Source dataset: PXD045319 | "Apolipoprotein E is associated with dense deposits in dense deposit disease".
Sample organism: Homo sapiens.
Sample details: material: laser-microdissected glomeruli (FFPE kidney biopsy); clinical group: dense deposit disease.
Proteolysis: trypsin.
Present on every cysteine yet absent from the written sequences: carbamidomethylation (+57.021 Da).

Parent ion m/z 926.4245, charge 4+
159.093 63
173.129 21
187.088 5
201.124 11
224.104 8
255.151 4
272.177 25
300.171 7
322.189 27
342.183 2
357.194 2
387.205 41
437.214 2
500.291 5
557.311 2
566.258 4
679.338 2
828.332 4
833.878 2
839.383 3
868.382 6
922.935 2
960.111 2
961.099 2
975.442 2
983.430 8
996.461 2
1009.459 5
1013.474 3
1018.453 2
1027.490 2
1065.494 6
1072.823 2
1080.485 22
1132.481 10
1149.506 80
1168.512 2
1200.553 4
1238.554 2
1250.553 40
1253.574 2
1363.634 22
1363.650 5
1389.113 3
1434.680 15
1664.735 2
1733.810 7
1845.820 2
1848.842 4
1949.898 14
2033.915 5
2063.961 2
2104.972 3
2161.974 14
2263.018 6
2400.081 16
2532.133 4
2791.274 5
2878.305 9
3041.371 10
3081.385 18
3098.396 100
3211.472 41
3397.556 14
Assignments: no assignments
First choice: none found